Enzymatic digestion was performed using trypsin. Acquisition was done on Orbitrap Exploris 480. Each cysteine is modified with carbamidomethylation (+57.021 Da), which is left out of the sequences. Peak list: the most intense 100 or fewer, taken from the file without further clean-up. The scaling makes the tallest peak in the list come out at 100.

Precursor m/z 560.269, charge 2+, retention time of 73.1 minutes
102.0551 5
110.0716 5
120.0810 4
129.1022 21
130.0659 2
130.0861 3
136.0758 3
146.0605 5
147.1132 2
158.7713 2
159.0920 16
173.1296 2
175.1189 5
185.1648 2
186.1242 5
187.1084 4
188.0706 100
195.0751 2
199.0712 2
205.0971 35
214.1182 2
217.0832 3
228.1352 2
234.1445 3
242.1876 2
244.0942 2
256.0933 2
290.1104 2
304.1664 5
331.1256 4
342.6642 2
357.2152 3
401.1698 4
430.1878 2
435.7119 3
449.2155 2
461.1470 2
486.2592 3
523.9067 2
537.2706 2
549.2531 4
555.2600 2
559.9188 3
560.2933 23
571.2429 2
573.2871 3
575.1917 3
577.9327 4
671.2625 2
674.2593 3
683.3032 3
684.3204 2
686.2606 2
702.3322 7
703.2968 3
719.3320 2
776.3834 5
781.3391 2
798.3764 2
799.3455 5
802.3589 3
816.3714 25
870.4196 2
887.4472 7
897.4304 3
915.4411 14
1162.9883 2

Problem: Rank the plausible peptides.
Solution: LKDESENVW (99%)

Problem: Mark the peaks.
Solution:
- 102.0551: E immonium
- 159.0920: W immonium
- 205.0971: y(1)
- 242.1876: b(2)
- 304.1664: y(2)
- 331.1256: SEN internal
- 342.6642: b(6)-H2O^2
- 357.2152: b(3)
- 449.2155: b(8)-H2O^2
- 486.2592: b(4)
- 573.2871: b(5)
- 684.3204: b(6)-H2O
- 702.3322: b(6)
- 798.3764: b(7)-H2O
- 799.3455: b(7)-NH3
- 816.3714: b(7)
- 887.4472: a(8)
- 897.4304: b(8)-H2O
- 915.4411: b(8)

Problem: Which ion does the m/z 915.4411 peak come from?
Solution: Assignment for m/z 915.4411: b(8), i.e. the first 8 residues (LKDESENV), charge 1+.

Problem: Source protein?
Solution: Cytochrome c oxidase assembly protein COX16, mitochondrial (COX16, P47081), residues 110 to 118.

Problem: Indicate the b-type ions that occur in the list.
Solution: b2, b3, b4, b5, b6, b7 and b8.

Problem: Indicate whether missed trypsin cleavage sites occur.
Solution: The number of missed sites is 1: after K2.